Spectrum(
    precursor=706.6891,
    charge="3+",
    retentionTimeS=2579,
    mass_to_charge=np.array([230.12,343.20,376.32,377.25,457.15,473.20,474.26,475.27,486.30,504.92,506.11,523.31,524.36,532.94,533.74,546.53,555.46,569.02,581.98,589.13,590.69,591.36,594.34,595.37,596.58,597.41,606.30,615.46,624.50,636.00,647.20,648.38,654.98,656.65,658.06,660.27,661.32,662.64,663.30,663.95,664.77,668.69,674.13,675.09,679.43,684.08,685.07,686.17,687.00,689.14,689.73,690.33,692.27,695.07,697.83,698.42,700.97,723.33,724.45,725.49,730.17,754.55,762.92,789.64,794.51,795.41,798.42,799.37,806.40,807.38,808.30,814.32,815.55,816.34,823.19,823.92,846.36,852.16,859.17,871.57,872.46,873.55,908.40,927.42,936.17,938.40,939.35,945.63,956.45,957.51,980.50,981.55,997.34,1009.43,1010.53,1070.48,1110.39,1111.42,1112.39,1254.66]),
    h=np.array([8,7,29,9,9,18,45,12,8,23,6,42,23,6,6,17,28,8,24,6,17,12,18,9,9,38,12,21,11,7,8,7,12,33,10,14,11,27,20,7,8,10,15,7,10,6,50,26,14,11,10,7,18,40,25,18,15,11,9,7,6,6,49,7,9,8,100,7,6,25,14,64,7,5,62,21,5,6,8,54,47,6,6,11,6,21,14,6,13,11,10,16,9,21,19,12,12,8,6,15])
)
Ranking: {"[TMT6plex]-AGDIVGEHTAMFADIGER": "99%"}
Modified residues: a TMT 6/10/11-plex tag on the N-terminus | Elemental formula: C88[13C]4H145N24[15N]O30S | Calculated monoisotopic mass: 2117.0414 Da | Mass error: +1.9 ppm | Backbone bonds with an ion: 8 of 17 | From protein: 4-hydroxy-tetrahydrodipicolinate reductase (dapB, P58209) | Protein's organism: Escherichia coli | Precursor neutral mass: 2117.045 Da
Peaks accounted for: 474.26 = y4 | 589.13 = y5 | 660.27 = y6 | 807.38 = y7 | 938.40 = y8 | 1009.43 = y9 | 624.50 = y11 2+ | 473.20 = b3 | 871.57 = b7 | 555.46 = b9 2+ | 590.69 = b10 2+ | 656.65 = b11 2+ | 980.50 = a8 | 823.19 = b14 2+ or y15 2+ | 700.97 = prec-H2O 3+ | 475.27 = y4 isotope | 808.30 = y7 isotope | 939.35 = y8 isotope

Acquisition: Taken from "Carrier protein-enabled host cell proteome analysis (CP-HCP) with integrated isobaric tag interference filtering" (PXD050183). The analysed material came from Escherichia coli. Recorded for this sample: strain: DH5-alpha; material: cell lysate digest; medium: LB broth. The peptides result from digestion with trypsin. Which instrument and fragmentation? Orbitrap Fusion and CID. Fragment tolerance: 0.5 m/z.